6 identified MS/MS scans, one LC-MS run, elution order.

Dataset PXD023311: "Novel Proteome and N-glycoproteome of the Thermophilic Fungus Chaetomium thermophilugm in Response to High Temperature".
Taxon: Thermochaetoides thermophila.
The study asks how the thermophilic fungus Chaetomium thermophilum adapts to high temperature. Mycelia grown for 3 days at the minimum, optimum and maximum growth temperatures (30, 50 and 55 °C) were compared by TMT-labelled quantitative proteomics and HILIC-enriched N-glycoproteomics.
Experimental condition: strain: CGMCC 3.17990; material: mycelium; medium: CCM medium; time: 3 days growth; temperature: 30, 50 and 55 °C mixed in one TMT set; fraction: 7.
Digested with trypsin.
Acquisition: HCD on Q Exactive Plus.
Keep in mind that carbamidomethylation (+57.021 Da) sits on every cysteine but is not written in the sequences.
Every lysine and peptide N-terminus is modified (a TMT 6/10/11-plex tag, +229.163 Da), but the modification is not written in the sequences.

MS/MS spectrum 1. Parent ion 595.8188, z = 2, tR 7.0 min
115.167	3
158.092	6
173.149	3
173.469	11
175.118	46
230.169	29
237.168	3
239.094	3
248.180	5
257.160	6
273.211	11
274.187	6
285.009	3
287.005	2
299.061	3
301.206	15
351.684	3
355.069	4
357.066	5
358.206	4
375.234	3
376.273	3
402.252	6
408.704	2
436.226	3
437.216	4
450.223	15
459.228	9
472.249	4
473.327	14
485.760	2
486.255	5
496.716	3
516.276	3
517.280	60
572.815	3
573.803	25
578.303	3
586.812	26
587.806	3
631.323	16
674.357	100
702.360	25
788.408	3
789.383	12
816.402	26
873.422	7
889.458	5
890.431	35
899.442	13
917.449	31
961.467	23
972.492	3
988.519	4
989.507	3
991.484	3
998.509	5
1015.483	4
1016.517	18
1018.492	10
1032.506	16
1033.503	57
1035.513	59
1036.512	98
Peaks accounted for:
* 175.118 = y1
* 274.187 = y2
* 375.234 = y3
* 674.357 = y7
* 789.383 = y8
* 890.431 = y9
* 301.206 = b1
* 402.252 = b2
* 517.280 = b3
* 631.323 = b5
* 702.360 = b6
* 816.402 = b7
* 917.449 = b8
* 1016.517 = b9
* 158.092 = y1-NH3
* 257.160 = y2-NH3
* 358.206 = y3-NH3
* 472.249 = y4-NH3
* 899.442 = b8-H2O
* 998.509 = b9-H2O
* 273.211 = a1
* 788.408 = a7
* 889.458 = a8
* 988.519 = a9
* 586.812 = precursor-H2O^2+
* 230.169 = cleaved tag
Ranked matches:
- ATDGGANTVR | 99%
Formula: C45[13C]4H84N15[15N]O18; Error: -2.0 ppm; Share of listed intensity explained: 55%; Backbone bonds with an ion: 8 of 9; From protein: Nitronate monooxygenase domain-containing protein (CTHT_0074680, G0SI66); Protein positions: 250-259; Species: Chaetomium thermophilum; Order taken from the database: none

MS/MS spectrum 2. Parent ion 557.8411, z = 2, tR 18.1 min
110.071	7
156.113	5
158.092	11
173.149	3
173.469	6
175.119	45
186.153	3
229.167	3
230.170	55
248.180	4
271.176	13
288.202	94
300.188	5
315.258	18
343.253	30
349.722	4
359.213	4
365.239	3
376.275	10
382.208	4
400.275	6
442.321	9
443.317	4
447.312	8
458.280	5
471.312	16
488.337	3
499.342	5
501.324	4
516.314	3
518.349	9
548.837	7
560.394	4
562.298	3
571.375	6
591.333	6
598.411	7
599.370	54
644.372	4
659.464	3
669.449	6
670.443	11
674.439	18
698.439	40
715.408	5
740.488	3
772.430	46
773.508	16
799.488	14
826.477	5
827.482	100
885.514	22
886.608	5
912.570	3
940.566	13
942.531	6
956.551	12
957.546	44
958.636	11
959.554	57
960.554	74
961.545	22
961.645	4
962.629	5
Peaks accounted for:
* 175.119 = y1
* 288.202 = y2
* 516.314 = y4
* 644.372 = y5
* 715.408 = y6
* 772.430 = y7
* 343.253 = b1
* 400.275 = b2
* 471.312 = b3
* 599.370 = b4
* 698.439 = b5
* 827.482 = b6
* 940.566 = b7
* 158.092 = y1-NH3
* 271.176 = y2-NH3
* 315.258 = a1
* 443.317 = a3
* 571.375 = a4
* 670.443 = a5
* 799.488 = a6
* 912.570 = a7
* 548.837 = precursor-H2O^2+
* 230.170 = cleaved tag
Ranked matches:
- LGAQVELR | 99%
Formula: C46[13C]4H88N13[15N]O14; Error: -2.9 ppm; Share of listed intensity explained: 58%; Backbone bonds with an ion: 7 of 7; From protein: Glutamate carboxypeptidase-like protein (CTHT_0040340, G0S9Y6); Protein positions: 141-148; Species: Chaetomium thermophilum; Order taken from the database: none
Another precursor seems to contribute: LVGVAAK/2 at m/z 558.38, with y1 376.275, b2 442.321, y2 447.312, b3 499.342, y3 518.349, b4 598.411, b5 669.449, y5 674.439, b6 740.488, y6 773.508

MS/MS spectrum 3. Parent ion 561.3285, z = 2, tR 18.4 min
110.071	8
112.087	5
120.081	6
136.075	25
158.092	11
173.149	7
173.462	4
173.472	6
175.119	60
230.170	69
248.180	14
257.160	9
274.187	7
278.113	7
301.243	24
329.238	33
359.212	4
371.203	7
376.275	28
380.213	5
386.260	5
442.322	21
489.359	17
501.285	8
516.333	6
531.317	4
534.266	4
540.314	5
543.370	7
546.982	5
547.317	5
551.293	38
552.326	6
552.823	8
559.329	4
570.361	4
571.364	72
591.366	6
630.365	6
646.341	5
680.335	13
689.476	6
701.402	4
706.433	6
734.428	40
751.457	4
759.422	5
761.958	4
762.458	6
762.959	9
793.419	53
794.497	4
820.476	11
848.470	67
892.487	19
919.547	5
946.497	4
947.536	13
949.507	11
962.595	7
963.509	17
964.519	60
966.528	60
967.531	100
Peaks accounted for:
* 175.119 = y1
* 274.187 = y2
* 551.293 = y4
* 680.335 = y5
* 793.419 = y6
* 329.238 = b1
* 442.322 = b2
* 571.364 = b3
* 734.428 = b4
* 848.470 = b5
* 947.536 = b6
* 158.092 = y1-NH3
* 257.160 = y2-NH3
* 371.203 = y3-NH3
* 534.266 = y4-NH3
* 301.243 = a1
* 543.370 = a3
* 706.433 = a4
* 820.476 = a5
* 919.547 = a6
* 552.326 = precursor-H2O^2+
* 278.113 = internal-YN
* 112.087 = imm. R-NH3
* 136.075 = imm. Y
* 230.170 = cleaved tag
* 552.823 = precursor-H2O^2+ isotope
Ranked matches:
- VLEYNVR | 99%
Formula: C48[13C]4H85N12[15N]O14; Error: -1.7 ppm; Share of listed intensity explained: 56%; Backbone bonds with an ion: 6 of 6; From protein: Putative bifunctional purine biosynthetic protein (CTHT_0070180, G0SHI9); Protein positions: 287-293; Species: Chaetomium thermophilum; Order taken from the database: none

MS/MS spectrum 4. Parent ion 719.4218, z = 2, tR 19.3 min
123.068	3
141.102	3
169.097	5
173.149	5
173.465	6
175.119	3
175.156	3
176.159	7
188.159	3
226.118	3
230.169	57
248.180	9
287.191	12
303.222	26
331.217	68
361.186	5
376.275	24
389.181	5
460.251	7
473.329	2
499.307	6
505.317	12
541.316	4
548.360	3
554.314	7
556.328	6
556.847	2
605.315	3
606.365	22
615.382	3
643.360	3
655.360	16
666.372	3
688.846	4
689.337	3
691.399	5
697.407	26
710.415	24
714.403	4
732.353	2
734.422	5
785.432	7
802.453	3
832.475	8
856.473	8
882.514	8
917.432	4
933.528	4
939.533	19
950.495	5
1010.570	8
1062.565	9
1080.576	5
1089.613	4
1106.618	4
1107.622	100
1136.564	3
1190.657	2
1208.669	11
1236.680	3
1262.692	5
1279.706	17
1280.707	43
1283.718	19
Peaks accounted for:
* 376.275 = y1
* 505.317 = y2
* 606.365 = y3
* 882.514 = y5
* 939.533 = y6
* 1010.570 = y7
* 1107.622 = y8
* 554.314 = y8^2+
* 331.217 = b1
* 499.307 = b3
* 556.328 = b4
* 832.475 = b6
* 933.528 = b7
* 1062.565 = b8
* 1089.613 = y8-H2O
* 303.222 = a1
* 710.415 = precursor-H2O^2+
* 141.102 = internal-PA-CO
* 169.097 = internal-PA
* 226.118 = internal-PAG
* 389.181 = internal-PAGY
* 230.169 = cleaved tag
Ranked matches:
- TPAGYLTEK | 99%
Formula: C60[13C]8H110N12[15N]2O19; Error: +0.7 ppm; Share of listed intensity explained: 59%; Backbone bonds with an ion: 7 of 8; From protein: Tubulin folding cofactor C-like protein (CTHT_0016400, G0S291); Protein positions: 302-310; Species: Chaetomium thermophilum; Order taken from the database: Y5-L6

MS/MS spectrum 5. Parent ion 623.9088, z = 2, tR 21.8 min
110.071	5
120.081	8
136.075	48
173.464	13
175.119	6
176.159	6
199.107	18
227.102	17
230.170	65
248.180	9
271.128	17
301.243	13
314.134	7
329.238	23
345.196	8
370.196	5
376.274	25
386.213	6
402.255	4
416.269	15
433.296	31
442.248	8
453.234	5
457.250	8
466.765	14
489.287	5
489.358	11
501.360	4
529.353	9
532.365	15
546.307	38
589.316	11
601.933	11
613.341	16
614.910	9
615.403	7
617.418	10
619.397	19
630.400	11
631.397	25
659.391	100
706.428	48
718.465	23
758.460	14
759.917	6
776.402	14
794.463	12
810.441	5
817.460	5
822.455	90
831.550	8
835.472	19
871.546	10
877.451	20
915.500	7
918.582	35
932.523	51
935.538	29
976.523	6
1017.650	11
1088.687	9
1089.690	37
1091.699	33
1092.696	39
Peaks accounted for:
* 376.274 = y1
* 489.358 = y2
* 617.418 = y3
* 718.465 = y4
* 831.550 = y5
* 918.582 = y6
* 329.238 = b1
* 416.269 = b2
* 529.353 = b3
* 630.400 = b4
* 758.460 = b5
* 871.546 = b6
* 301.243 = a1
* 501.360 = a3
* 614.910 = precursor-H2O^2+
* 230.170 = cleaved tag
Ranked matches:
- VSITQLK | 99%
Formula: C51[13C]8H105N11[15N]2O15; Error: -2.5 ppm; Share of listed intensity explained: 23%; Backbone bonds with an ion: 6 of 6; From protein: E3 ubiquitin protein ligase (CTHT_0025710, G0S619); Protein positions: 393-399; Species: Chaetomium thermophilum; Order taken from the database: none

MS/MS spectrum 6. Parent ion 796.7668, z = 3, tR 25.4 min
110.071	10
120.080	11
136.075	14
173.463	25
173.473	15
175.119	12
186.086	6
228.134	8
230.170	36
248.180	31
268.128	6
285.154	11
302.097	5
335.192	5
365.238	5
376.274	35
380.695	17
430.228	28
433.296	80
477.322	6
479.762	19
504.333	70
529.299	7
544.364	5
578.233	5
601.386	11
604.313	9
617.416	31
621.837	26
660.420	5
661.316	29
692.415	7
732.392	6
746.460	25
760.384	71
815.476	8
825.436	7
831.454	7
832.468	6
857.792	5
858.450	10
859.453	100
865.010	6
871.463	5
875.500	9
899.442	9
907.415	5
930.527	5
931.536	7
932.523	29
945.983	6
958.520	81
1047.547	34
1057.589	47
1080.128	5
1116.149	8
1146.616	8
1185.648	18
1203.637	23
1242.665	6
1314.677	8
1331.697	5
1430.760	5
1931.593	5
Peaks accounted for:
* 376.274 = y1
* 433.296 = y2
* 504.333 = y3
* 617.416 = y4
* 746.460 = y5
* 875.500 = y6
* 932.523 = y7
* 1047.547 = y8
* 1146.616 = y9
* 1203.637 = y10
* 1331.697 = y11
* 1430.760 = y12
* 661.316 = b4
* 760.384 = b5
* 859.453 = b6
* 958.520 = b7
* 1057.589 = b8
* 1185.648 = b9
* 1242.665 = b10
* 1314.677 = y11-NH3
* 732.392 = a5
* 831.454 = a6
* 930.527 = a7
* 186.086 = internal-QG
* 228.134 = internal-VQ
* 285.154 = internal-VQG
* 302.097 = internal-DGE
* 230.170 = cleaved tag
Ranked matches:
- AEACVVVVQGVDGEELAGK | 99%
Formula: C97[13C]8H176N24[15N]2O34S; Error: +0.6 ppm; Share of listed intensity explained: 68%; Backbone bonds with an ion: 15 of 18; From protein: Spermatogenesis-associated protein 20-like TRX domain-containing protein (CTHT_0010970, G0S0R5); Protein positions: 760-778; Species: Chaetomium thermophilum; Order taken from the database: A1-C4